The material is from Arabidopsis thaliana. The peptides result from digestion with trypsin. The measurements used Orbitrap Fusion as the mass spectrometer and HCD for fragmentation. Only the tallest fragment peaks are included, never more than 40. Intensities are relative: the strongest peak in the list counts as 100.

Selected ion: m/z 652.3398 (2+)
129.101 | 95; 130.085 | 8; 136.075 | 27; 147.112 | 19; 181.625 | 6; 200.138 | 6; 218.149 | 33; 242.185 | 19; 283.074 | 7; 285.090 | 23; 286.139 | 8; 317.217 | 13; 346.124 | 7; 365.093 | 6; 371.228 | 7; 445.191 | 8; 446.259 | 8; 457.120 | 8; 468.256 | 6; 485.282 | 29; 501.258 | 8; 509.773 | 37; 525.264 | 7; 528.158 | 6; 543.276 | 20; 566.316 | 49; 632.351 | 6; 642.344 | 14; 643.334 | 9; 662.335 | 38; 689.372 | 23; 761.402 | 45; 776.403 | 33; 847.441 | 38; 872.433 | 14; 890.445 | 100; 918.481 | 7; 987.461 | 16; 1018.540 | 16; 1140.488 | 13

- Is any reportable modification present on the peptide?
  The answer is no.

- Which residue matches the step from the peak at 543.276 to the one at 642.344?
  The gap is 99.068, which matches valine (V), residue mass 99.068.

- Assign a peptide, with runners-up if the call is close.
  GDLKEVSEEVAK (99%)

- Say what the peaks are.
  y1-H2O = 129.101 | y1-NH3 = 130.085 | y1 = 147.112 | y2-H2O = 200.138 | y2 = 218.149 | int(LK) = 242.185 | b3 = 286.139 | y3 = 317.217 | int(SEE) = 346.124 | int(LKE) = 371.228 | int(EVSE) = 445.191 | y4 = 446.259 | y9-NH3++ = 501.258 | y9++ = 509.773 | b5-H2O = 525.264 | b5 = 543.276 | y10++ = 566.316 | b6 = 642.344 | prec-H2O++ = 643.334 | y6 = 662.335 | y7 = 761.402 | y8-H2O = 872.433 | y8 = 890.445 | b9 = 987.461 | y9 = 1018.540

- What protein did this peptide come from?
  Large ribosomal subunit protein uL10z (RPP0A, O04204), residues 96 to 107; number of other genes with the same peptide: 6.

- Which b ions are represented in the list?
  b3, b5, b6 and b9.

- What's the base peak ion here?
  m/z 890.445 is identified as y8, representing the last 8 residues (EVSEEVAK), charge 1+.

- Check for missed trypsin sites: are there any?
  Yes, 1: after K4.